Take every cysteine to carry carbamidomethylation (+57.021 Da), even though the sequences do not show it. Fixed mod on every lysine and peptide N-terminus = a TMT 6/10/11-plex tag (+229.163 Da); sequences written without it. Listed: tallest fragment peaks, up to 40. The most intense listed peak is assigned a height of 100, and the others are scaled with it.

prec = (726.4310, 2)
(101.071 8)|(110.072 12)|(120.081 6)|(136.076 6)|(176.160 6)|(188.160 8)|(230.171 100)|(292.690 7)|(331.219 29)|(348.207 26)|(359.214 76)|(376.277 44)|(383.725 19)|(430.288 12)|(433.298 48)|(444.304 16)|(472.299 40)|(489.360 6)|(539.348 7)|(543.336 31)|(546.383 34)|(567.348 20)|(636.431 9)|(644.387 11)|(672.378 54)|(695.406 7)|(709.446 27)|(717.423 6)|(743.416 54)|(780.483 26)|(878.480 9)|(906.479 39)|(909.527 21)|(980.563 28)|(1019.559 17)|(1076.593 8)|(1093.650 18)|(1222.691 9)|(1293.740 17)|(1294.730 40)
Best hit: EIAEAYLGK
Certainty: 0.99
PTMs: only the fixed ones | Molecular formula: C61[13C]8H112N12[15N]2O19 | Calculated mass: 1450.8437 Da | Protein's organism: Homo sapiens | Neutral mass: 1450.847 Da | Order taken from the database: none
Peaks accounted for:
136.076 → imm(Y)
230.171 → intact tag
331.219 → a1
359.214 → b1
376.277 → y1
433.298 → y2
444.304 → a2
472.299 → b2
543.336 → b3
546.383 → y3
644.387 → a4
672.378 → b4
709.446 → y4
717.423 → prec-H2O++
743.416 → b5
780.483 → y5
878.480 → a6
906.479 → b6
909.527 → y6
980.563 → y7
1019.559 → b7
1076.593 → b8
1093.650 → y8

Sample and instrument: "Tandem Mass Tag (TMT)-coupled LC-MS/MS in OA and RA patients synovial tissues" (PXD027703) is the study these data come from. The sample was taken from Homo sapiens. Conditions of this sample: run type: fraction series; material: synovial tissue; mixed groups: rheumatoid arthritis pools and osteoarthritis pools; extract: high pH reversed-phase peptide fraction. Enzymatic digestion was performed using trypsin. MS instrument: Q Exactive | fragmentation: HCD.